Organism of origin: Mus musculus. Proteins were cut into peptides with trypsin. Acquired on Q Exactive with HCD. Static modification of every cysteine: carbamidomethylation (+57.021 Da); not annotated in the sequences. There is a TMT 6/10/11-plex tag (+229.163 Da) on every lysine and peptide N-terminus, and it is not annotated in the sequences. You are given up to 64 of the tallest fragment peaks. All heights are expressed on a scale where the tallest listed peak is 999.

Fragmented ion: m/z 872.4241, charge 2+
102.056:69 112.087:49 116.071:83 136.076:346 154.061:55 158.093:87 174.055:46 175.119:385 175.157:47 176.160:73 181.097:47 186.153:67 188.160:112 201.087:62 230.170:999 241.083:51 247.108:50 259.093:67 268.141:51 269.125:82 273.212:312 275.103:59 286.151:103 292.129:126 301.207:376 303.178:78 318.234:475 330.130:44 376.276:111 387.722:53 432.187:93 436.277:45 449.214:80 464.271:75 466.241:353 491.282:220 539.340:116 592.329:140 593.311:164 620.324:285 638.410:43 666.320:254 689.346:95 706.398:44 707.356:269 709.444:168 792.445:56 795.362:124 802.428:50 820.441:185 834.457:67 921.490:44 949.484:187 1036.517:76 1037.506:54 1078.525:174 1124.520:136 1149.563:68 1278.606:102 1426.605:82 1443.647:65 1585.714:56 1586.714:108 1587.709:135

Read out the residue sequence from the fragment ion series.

Precursor: m/z 872.4241; charge: 2+; neutral mass: 1742.834 Da.

y ladder, starting at 19.018 for water plus a proton, read from the C-terminus:
y1 175.119: +156.101 = R
y2 303.178: +128.059 = Q
y3 466.241: +163.063 = Y
y5 666.320: +200.079 = possibly A + E
y6 795.362: +129.042 = E
y? 1124.520: +329.158 = an unresolved gap
y? 1443.647: +319.127 = an unresolved gap
What remains between the final y ion and the whole peptide (MH+)? 300.19 = A with the terminal +229.16

b ions: N-terminus first, starting mass one proton (1.007):
b1 301.207: +300.200 = A with the terminal +229.16
b2 491.282: +190.075 = W(+3.99)
b3 620.324: +129.042 = E
b4 707.356: +87.032 = S
b5 820.441: +113.085 = L/I
b6 949.484: +129.043 = E
b7 1078.525: +129.041 = E
b8 1149.563: +71.038 = A
b9 1278.606: +129.043 = E
From the last b ion to the whole peptide (MH+, less water): 447.22 = an unresolved gap

Match = AW(+3.99)ESLEEAEYQR, mass (calc.) = 1742.831 Da. Telling L from I takes more than these masses.

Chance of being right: 0.90
Peak assignments:
102.056 → immonium E
112.087 → immonium R-NH3
136.076 → immonium Y
158.093 → y1-NH3+
175.119 → y1+
201.087 → internal EA
230.170 → whole tag
241.083 → internal EE-H2O
259.093 → internal EE
273.212 → a1+
286.151 → y2-NH3+
292.129 → internal YQ
301.207 → b1+
303.178 → y2+
330.130 → internal EEA
449.214 → y3-NH3+
466.241 → y3+
491.282 → b2+
592.329 → a3+
620.324 → b3+
666.320 → y5+
689.346 → b4-H2O+
707.356 → b4+
792.445 → a5+
795.362 → y6+
802.428 → b5-H2O+
820.441 → b5+
921.490 → a6+
949.484 → b6+
1078.525 → b7+
1124.520 → y9+
1149.563 → b8+
1278.606 → b9+
1426.605 → y11-NH3+
1443.647 → y11+